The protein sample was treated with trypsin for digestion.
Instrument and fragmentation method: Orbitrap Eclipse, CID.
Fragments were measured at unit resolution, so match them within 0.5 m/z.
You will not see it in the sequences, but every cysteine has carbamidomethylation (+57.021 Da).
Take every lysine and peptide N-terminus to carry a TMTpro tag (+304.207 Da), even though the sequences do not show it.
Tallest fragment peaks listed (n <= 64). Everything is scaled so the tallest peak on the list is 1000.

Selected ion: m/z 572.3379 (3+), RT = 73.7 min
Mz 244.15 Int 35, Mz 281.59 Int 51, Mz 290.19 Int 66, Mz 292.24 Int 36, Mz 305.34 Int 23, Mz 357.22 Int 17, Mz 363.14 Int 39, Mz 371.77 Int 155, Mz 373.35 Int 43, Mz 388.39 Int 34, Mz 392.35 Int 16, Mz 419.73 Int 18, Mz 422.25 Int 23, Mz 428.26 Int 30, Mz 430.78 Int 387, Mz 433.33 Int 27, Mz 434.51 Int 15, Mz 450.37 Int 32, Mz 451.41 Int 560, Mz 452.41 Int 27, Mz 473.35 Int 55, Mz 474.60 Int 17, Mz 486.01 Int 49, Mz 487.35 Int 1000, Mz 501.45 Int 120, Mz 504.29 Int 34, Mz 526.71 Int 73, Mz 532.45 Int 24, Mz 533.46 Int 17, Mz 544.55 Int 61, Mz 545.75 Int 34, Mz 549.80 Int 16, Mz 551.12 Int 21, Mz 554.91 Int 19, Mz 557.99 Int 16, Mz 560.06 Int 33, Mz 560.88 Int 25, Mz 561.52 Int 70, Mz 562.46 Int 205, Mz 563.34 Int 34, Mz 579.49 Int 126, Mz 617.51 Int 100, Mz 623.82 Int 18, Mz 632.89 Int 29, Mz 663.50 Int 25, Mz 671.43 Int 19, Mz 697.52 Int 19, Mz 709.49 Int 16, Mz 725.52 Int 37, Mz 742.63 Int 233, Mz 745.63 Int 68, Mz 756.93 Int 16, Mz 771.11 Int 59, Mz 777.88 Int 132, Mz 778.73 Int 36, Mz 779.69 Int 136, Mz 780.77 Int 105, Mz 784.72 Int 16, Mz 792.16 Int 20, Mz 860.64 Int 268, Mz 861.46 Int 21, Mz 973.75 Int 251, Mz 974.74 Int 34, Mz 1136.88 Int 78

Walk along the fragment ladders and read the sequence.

In neutral form, the 3+ precursor at m/z 572.3379 has a mass of 1713.992 Da.

y series from the C-terminal end, starting value H2O + H+ (19.018):
y1 451.41: +432.39 = K(+304.21)
y2 579.49: +128.08 = Q
y3 742.63: +163.14 = Y
Beyond the last y ion, up to the whole peptide (MH+): 972.37 = an unresolved gap

Here is the b series, read from the N-terminus and starting from a proton (1.007):
b1 433.33: +432.32 = Q with the terminal +304.21
b3 617.51: +184.18 = a gap that may be A + L/I, or P + S (this step gives no order)
b4 745.63: +128.12 = Q
b5 860.64: +115.01 = D
b6 973.75: +113.11 = L/I
b7 1136.88: +163.13 = Y
The whole peptide (MH+ - H2O) lies 560.11 above the last b ion, matching a gap that may be K(+304.21) + Q (this step gives no order)

Together the steps give Q(184.18 Da)QDLYQK, with each open stretch written as its mass. Read L as L or I.

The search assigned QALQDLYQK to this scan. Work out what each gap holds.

Gap 184.18 -> AL (184.121)
Peptide mass: 1713.991 Da (calculated).

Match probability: 99%
Explained peaks:
487.35: b6^2
451.41: y1
430.78: b5^2
860.64: b5
973.75: b6
742.63: y3
562.46: y2-NH3
371.77: y3^2
579.49: y2
617.51: b3
1136.88: b7
561.52: y2-H2O
745.63: b4
486.01: y5^2
373.35: b4^2
725.52: y3-NH3
563.34: y2-NH3 isotope
974.74: b6 isotope
560.06: b7-H2O^2
433.33: b1
452.41: y1 isotope
861.46: b5 isotope